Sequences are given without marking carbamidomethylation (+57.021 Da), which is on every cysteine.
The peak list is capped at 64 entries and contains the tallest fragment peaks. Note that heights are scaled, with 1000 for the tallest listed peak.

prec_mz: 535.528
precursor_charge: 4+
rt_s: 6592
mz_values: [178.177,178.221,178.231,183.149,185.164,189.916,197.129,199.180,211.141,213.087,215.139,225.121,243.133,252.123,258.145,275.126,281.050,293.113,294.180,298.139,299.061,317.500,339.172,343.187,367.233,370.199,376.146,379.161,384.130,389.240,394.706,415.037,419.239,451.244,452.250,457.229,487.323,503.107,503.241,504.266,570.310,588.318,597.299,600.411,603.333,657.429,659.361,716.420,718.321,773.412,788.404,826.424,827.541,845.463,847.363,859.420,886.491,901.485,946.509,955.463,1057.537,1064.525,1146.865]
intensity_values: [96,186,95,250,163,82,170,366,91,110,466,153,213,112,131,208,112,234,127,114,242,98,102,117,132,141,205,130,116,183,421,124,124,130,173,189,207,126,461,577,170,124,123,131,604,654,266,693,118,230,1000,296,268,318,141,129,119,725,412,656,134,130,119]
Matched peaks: 215.14 -> internal-EI-CO; 225.12 -> internal-EI-H2O; 243.13 -> internal-EI; 258.15 -> y2-H2O; 275.13 -> b2; 293.11 -> internal-YE; 370.20 -> b3-H2O; 389.24 -> y3; 394.71 -> b7++; 451.24 -> b8++; 457.23 -> b4-H2O; 504.27 -> y4; 570.31 -> b5-H2O; 588.32 -> b5; 597.30 -> b10++; 603.33 -> y5; 659.36 -> b6; 716.42 -> y6; 788.40 -> b7; 845.46 -> y7; 901.49 -> b8; 946.51 -> y8; 1057.54 -> y9-H2O
Call: HHISIAEIYETELVDIEK (confidence 99%)
Calculated mass: 2138.0895 Da
Bond coverage: 11 of 17
Precursor neutral mass: 2138.083 Da
Order not shown by the fragments: I3-I5, Y9-E10, I16-K18

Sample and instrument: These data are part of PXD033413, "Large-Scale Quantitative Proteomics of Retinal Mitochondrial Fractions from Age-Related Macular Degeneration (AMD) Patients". Derived from Homo sapiens. Sample details: material: retinal pigment epithelium, organelle-enriched fraction; clinical group: no AMD (Minnesota Grading System stage 1). The digest was prepared with trypsin. The peptides were measured on Orbitrap Fusion Lumos.